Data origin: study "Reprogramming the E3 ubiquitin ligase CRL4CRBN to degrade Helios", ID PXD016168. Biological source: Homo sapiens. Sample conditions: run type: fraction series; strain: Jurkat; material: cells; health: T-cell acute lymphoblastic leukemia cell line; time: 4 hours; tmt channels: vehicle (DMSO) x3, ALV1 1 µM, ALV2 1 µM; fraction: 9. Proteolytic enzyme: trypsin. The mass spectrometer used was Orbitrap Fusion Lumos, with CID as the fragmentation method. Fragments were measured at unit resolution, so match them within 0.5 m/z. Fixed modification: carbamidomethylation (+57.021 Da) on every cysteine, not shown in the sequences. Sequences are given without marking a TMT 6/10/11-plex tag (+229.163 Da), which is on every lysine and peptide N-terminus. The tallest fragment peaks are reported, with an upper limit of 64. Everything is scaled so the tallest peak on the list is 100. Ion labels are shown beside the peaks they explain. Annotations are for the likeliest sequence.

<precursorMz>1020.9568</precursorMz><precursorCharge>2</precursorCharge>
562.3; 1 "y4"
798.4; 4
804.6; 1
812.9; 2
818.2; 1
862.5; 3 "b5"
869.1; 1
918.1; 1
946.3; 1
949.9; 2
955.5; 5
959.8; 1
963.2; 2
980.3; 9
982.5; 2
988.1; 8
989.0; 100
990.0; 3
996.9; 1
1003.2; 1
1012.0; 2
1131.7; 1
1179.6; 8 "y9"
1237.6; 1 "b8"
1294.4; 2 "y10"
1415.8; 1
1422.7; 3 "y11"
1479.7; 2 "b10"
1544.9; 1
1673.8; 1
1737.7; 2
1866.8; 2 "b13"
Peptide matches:
#1 LM(ox)EQDTCNLEEEER (90%)
Monoisotopic mass: 2039.8979 Da | Matched intensity: 12% | Cleavages seen: 6 of 13 | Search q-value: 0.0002 | Measured neutral mass: 2039.899 Da